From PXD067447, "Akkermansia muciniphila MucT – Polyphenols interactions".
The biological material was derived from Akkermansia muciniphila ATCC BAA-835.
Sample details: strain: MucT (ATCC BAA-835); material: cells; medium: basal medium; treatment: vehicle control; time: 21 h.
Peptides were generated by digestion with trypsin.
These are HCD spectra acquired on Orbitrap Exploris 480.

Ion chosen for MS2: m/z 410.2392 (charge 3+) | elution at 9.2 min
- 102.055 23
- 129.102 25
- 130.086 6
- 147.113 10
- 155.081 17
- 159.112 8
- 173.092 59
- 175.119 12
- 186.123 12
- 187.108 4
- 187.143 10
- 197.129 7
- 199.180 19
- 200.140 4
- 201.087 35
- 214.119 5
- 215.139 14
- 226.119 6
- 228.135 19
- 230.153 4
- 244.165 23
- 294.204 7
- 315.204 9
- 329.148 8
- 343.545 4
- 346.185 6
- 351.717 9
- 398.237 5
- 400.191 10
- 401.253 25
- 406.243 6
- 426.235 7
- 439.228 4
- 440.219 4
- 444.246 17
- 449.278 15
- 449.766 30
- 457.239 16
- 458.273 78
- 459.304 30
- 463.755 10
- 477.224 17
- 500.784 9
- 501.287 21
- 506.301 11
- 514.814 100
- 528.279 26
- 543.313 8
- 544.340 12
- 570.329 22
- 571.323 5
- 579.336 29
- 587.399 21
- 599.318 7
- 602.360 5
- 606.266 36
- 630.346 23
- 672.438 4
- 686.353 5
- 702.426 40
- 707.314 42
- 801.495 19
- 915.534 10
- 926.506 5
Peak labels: 175.119 is y1; 459.304 is y4; 230.153 is y4^2; 587.399 is y5; 294.204 is y5^2; 702.426 is y6; 351.717 is y6^2; 801.495 is y7; 401.253 is y7^2; 915.534 is y8; 458.273 is y8^2; 514.814 is y9^2; 343.545 is y9^3; 579.336 is y10^2; 201.087 is b2; 506.301 is y9-NH3^2; 570.329 is y10-H2O^2; 173.092 is a2; 186.123 is KG internal; 214.119 is NV internal; 228.135 is IN internal; 329.148 is NVD internal; 102.055 is Imm-E
Best hit: AEINVDKGKVR [very high]
Modified residues: none
Formula: C52H93N17O17
Theoretical neutral mass: 1227.6935 Da
Error: +1.8 ppm
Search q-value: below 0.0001
Species: Akkermansia muciniphila
Neutral mass: 1227.696 Da
Residues whose order the peaks leave open: G8-V10
Probably co-isolated: KAAADAASVEAPK (3+, m/z 410.22): 147.113 is y1; 200.140 is b2; 244.165 is y2; 315.204 is y3; 444.246 is y4; 457.239 is b5; 528.279 is b6; 543.313 is y5; 599.318 is b7; 630.346 is y6